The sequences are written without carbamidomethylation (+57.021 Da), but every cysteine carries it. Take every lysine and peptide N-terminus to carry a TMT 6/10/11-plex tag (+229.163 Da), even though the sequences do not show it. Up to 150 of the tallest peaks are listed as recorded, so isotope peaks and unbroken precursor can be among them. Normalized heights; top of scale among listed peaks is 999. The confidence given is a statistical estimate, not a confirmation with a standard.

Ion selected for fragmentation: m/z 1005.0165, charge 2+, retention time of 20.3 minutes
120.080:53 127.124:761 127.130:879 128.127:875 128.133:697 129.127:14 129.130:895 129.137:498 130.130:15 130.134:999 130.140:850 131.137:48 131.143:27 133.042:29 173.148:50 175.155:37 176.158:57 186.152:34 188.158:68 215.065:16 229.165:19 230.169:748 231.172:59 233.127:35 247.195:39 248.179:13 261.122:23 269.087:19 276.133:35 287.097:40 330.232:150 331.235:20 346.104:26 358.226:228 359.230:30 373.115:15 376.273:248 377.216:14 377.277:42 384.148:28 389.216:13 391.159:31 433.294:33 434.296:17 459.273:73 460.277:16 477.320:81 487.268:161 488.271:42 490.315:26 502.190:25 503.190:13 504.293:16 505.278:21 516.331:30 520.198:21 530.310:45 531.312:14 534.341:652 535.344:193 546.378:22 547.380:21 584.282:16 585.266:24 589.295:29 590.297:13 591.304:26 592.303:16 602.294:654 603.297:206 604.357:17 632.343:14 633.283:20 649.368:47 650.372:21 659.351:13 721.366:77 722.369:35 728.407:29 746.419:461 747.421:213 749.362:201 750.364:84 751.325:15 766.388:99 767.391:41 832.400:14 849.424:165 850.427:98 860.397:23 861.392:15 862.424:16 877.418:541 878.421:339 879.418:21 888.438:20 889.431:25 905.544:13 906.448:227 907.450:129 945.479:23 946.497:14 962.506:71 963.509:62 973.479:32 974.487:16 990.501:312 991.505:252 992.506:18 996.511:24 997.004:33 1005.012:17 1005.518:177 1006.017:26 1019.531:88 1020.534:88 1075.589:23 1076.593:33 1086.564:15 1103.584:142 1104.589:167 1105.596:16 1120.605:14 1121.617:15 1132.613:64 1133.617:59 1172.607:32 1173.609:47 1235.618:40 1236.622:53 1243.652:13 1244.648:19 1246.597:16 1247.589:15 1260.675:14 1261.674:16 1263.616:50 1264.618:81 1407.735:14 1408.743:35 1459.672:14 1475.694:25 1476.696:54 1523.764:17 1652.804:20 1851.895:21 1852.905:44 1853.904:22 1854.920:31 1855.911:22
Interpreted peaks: {"376.273": "y1 +K", "477.320": "y2 +T", "534.341": "y3 +G", "649.368": "y4 +D", "746.419": "y5 +P", "906.448": "y6 +C", "1019.531": "y7 +L", "1132.613": "y8 +L", "1260.675": "y9 +Q", "1407.735": "y10 +F", "358.226": "b1 +Q", "487.268": "b2 +E", "602.294": "b3 +D", "749.362": "b4 +F", "877.418": "b5 +Q", "990.501": "b6 +L", "1103.584": "b7 +L", "1263.616": "b8 +C", "1475.694": "b10 +PD", "516.331": "y3-H2O", "632.343": "y4-NH3", "728.407": "y5-H2O", "888.438": "y6-H2O", "1243.652": "y9-NH3", "584.282": "b3-H2O", "585.266": "b3-NH3", "860.397": "b5-NH3", "973.479": "b6-NH3", "1086.564": "b7-NH3", "1246.597": "b8-NH3", "330.232": "a1", "459.273": "a2", "721.366": "a4", "849.424": "a5", "962.506": "a6", "1075.589": "a7", "1235.618": "a8", "996.511": "precursor-NH3++", "1005.012": "precursor++", "276.133": "int FQ", "373.115": "int CPD", "389.216": "int FQL", "391.159": "int DFQ", "520.198": "int EDFQ", "120.080": "imm(F)", "133.042": "imm(C(cam))", "230.169": "cleaved tag", "127.124": "reporter ion", "127.130": "reporter ion", "128.127": "reporter ion", "128.133": "reporter ion", "129.127": "reporter ion", "129.130": "reporter ion", "129.137": "reporter ion", "130.130": "reporter ion", "130.134": "reporter ion", "130.140": "reporter ion", "131.137": "reporter ion", "131.143": "reporter ion", "231.172": "cleaved tag iso1", "331.235": "a1 iso1", "359.230": "b1 iso1", "377.277": "y1 iso1", "460.277": "a2 iso1", "488.271": "b2 iso1", "535.344": "y3 iso1", "603.297": "b3 iso1", "650.372": "y4 iso1", "722.369": "a4 iso1", "747.421": "y5 iso1", "750.364": "b4 iso1", "850.427": "a5 iso1", "878.421": "b5 iso1", "879.418": "b5 iso2", "907.450": "y6 iso1", "963.509": "a6 iso1", "974.487": "b6-NH3 iso1", "991.505": "b6 iso1", "992.506": "b6 iso2", "997.004": "precursor-NH3++ iso1", "1020.534": "y7 iso1", "1104.589": "b7 iso1", "1105.596": "b7 iso2", "1133.617": "y8 iso1", "1236.622": "a8 iso1", "1244.648": "y9-NH3 iso1", "1261.674": "y9 iso1"}
Plausible peptides: {"QEDFQLLCPDGTK": 0.99}
Mods: only the fixed ones
Elemental formula: C82[13C]8H143N19[15N]2O28S
Mass error: -7.8 ppm
Matched intensity: 89%
Bonds covered: 12 of 12
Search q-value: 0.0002
Order not fixed by the main ion series: none

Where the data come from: The sample was digested using trypsin. MS/MS fragmentation: HCD.